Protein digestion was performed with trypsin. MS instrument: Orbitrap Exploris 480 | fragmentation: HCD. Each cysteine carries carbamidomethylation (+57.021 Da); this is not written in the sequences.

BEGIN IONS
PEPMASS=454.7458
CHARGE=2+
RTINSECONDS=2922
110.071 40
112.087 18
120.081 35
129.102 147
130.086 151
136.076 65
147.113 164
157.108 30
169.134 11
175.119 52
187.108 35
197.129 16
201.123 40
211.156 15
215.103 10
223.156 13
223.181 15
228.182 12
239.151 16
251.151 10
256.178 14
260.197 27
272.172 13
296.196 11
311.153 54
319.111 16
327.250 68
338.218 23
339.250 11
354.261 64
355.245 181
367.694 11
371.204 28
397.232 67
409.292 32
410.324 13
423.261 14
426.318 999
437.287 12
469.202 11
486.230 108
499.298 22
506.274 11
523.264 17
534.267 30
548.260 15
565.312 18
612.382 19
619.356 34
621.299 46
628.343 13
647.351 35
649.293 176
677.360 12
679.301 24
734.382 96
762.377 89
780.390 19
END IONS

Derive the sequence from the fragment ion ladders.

The uncharged mass of the precursor at m/z 454.7458 (2+) is 907.477 Da.

y series read C-terminus first; origin at water plus a proton (19.018):
y1 147.113: +128.095 = K
y2 260.197: +113.084 = L/I
y3 423.261: +163.064 = Y
What is left from the last y ion to MH+: 485.22 = residues left unassigned

b ions: N-terminus first, starting mass one proton (1.007):
b2 215.103: +214.096 = tentatively D + V, order unknown
b3 371.204: +156.101 = R
b4 486.230: +115.026 = D
b5 649.293: +163.063 = Y
b6 762.377: +113.084 = L/I
End of the b ladder to MH+ - H2O: 128.10 = K

These singly charged ions give only part of the sequence: [gap 214.096]RDYLK. L = Leu or Ile.

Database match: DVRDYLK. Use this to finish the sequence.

DV accounts for the 214.096 gap (calc. 214.095).
The peptide's calculated mass is 907.476 Da.

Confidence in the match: very high, 99%
Fragment assignments: 147.113 y1; 260.197 y2; 423.261 y3; 397.232 y6^2; 215.103 b2; 371.204 b3; 486.230 b4; 649.293 b5; 762.377 b6; 129.102 y1-H2O; 130.086 y1-NH3; 677.360 y5-NH3; 469.202 b4-NH3; 187.108 a2; 621.299 a5; 734.382 a6; 534.267 internal-VRDY; 112.087 imm(R-NH3); 136.076 imm(Y)